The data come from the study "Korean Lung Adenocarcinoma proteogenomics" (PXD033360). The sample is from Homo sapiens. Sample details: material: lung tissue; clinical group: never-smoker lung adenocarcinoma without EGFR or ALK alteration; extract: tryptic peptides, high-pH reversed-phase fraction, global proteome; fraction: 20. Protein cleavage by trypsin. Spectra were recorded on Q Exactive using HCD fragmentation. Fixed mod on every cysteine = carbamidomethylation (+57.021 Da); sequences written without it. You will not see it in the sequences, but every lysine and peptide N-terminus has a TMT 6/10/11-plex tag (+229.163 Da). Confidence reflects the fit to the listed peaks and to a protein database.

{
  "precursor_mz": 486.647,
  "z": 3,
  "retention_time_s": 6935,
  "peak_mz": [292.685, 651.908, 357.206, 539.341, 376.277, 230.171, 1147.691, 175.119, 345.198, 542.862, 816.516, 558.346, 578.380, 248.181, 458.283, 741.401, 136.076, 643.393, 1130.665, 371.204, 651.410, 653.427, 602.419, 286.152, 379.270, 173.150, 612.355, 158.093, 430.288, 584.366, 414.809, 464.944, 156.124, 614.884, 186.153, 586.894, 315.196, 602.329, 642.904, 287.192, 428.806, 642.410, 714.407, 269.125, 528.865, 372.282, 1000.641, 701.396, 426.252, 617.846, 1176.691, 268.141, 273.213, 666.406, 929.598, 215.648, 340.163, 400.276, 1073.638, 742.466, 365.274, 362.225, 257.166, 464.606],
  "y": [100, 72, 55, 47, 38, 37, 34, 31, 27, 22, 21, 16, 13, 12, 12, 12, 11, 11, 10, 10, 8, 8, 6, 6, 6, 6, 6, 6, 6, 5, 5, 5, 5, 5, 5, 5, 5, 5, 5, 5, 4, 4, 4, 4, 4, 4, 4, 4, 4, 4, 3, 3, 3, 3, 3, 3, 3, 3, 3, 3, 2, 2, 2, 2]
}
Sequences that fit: {"GLKVDLAQR": "90%"}
Modifications: only the fixed ones | Monoisotopic mass: 1456.9131 Da | Share of listed intensity explained: 19% | Backbone bonds with an ion: 7 of 8 | Protein match: Heterogeneous nuclear ribonucleoprotein U-like protein 2 (HNRNPUL2, Q1KMD3) | Residues: 24-32 | Species: Homo sapiens | Precursor neutral mass: 1456.919 Da
Peak labels: 158.093 (y1-NH3), 175.119 (y1), 230.171 (tag ion), 286.152 (y2-NH3), 287.192 (b1), 372.282 (a2), 379.270 (b3++), 400.276 (b2), 428.806 (b4++), 542.862 (b6++), 578.380 (b7++), 602.329 (y5), 642.410 (b8++), 701.396 (y6)